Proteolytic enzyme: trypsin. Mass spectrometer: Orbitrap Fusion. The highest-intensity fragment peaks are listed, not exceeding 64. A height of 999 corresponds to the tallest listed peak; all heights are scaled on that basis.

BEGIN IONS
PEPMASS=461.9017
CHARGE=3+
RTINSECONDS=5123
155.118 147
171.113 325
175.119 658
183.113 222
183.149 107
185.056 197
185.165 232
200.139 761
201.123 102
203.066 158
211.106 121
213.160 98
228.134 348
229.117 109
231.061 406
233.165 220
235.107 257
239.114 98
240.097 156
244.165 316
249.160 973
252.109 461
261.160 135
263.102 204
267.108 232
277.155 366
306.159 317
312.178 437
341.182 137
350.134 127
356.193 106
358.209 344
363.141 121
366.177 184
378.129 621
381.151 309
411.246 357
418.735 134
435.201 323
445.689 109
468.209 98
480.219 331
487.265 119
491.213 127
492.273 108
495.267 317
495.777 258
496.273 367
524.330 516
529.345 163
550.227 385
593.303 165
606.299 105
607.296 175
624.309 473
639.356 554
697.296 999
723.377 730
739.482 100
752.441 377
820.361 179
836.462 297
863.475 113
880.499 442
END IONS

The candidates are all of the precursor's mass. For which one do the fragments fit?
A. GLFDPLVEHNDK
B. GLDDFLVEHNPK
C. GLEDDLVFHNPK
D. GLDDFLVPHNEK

Best fit: B
Ion types: b and y; matched: 2 for A, 10 for B, 5 for C and 7 for D.

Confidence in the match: secure, 99%
Fragment annotation: 171.113 b2, 244.165 y2, 341.182 y3-NH3, 358.209 y3, 418.735 y7(2+), 492.273 y8(2+), 495.267 y4, 606.299 y5-H2O, 607.296 y10(2+), 624.309 y5, 723.377 y6, 836.462 y7